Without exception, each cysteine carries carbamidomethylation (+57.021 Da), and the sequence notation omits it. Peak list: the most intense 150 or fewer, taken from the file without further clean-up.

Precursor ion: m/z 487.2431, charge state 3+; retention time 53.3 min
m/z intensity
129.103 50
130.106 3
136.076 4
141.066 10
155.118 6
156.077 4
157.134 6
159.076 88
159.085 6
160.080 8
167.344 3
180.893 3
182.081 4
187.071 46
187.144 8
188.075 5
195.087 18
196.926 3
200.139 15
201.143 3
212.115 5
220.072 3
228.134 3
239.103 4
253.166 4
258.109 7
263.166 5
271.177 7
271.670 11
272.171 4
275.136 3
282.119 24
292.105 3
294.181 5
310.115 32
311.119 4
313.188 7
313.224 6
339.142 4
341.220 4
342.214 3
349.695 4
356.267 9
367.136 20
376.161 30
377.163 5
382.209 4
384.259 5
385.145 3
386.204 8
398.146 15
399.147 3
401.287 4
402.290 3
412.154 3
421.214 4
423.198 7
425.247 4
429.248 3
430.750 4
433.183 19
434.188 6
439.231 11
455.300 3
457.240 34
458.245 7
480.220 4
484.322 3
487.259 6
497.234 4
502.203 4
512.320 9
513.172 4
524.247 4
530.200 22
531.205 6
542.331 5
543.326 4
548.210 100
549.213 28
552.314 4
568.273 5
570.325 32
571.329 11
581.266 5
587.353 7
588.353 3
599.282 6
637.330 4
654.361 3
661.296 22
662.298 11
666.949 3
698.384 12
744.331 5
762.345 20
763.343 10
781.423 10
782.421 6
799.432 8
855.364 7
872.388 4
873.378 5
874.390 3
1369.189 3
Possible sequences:
1) DAAKAIQTLN[Deamidated]GHGY | 0.99
Elemental formula: C63H98N18O22; Monoisotopic mass: 1458.7103 Da; Bonds covered: 12 of 13; Measured neutral mass: 1458.707 Da
Peak labels:
| m/z | ion |
|---|---|
| 548.210 | y5 |
| 159.076 | a2 |
| 187.071 | b2 |
| 457.240 | b5 |
| 570.325 | b6 |
| 310.115 | int. N[Deamidated]GH |
| 376.161 | y3 |
| 549.213 | y5 13C |
| 661.296 | y6 |
| 367.136 | int. N[Deamidated]GHG |
| 762.345 | y7 |
| 433.183 | y4 |
| 195.087 | int. GH |
| 200.139 | int. AK |
| 698.384 | b7 |
| 662.298 | y6 13C |
| 439.231 | b5-H2O |
| 571.329 | b6 13C |
| 781.423 | b8-H2O |
| 763.343 | y7 13C |
| 386.204 | b4 |
| 160.080 | a2 13C |
| 799.432 | b8 |
| 258.109 | b3 |
| 423.198 | int. LN[Deamidated]GH |
| 271.177 | int. AAK |
| 458.245 | b5 13C |
| 313.188 | int. AIQ |
| 782.421 | b8-H2O 13C |
| 313.224 | int. KAI |
| 434.188 | y4 13C |
| 542.331 | a6 |
| 744.331 | y7-H2O |
| 873.378 | y8-NH3 |
| 377.163 | y3 13C |
| 384.259 | int. AKAI |
| 188.075 | b2 13C |
| 136.076 | Imm-Y |
| 311.119 | int. N[Deamidated]GH 13C |
| 872.388 | y8-H2O |
| 349.695 | b7++ |
| 552.314 | b6-H2O |
| 182.081 | y1 |
| 239.103 | y2 |
| 637.330 | y12++ |
| 429.248 | a5 |
| 201.143 | int. AK 13C |
| 342.214 | int. AAKA |

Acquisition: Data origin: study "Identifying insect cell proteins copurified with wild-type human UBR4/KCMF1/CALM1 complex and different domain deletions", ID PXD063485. Species of origin: Trichoplusia ni. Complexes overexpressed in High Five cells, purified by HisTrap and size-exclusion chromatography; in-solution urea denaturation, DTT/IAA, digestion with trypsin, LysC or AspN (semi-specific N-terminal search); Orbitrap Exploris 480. Recorded for this sample: strain: High Five cells; material: purified recombinant human UBR4/KCMF1/CALM1 complex with copurified insect proteins; extract: HisTrap affinity and size-exclusion purification. Protease used: Asp-N. Mass spectrometer: Orbitrap Exploris 480. Fragmentation method: HCD.